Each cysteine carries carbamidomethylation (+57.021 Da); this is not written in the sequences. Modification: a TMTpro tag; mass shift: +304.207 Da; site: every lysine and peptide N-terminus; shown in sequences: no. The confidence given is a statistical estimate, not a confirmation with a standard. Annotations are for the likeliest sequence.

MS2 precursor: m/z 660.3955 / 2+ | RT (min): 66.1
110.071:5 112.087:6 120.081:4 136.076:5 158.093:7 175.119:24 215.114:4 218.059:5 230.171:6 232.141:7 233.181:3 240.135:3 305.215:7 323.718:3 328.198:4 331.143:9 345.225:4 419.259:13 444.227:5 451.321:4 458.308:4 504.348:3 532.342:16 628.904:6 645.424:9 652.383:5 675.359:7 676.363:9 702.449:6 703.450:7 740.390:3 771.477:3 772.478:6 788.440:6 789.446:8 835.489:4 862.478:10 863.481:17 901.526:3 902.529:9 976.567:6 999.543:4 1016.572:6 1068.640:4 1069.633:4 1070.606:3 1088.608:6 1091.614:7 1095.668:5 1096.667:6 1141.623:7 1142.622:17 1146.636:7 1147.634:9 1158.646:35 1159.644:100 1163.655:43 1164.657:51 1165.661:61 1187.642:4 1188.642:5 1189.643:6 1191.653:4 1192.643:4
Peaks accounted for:
ion	m/z
y1	175.119
y2	232.141
y3	345.225
y4	458.308
y6	675.359
y7	788.440
y8	901.526
b1	419.259
b2	532.342
b3	645.424
b4	702.449
b5	862.478
y1-NH3	158.093
y2-NH3	215.114
y3-NH3	328.198
a2	504.348
Imm-R-NH3	112.087
whole tag	305.215
Shortlist:
1) NLIGCIIGR [99%]
Formula: C51[13C]7H103N15[15N]2O15S
Error: +3.7 ppm
Share of listed intensity explained: 21%
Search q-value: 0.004
From protein: Poly(rC)-binding protein 1 (PCBP1, Q15365)
Protein positions: 289-297
Taxon: Homo sapiens
Measured neutral mass: 1318.776 Da
Residues the ladder does not order: none

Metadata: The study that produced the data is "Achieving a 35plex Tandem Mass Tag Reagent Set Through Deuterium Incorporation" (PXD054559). The sample originates from Homo sapiens. Sample details: material: cells. Protease: trypsin. Fragmentation technique: HCD.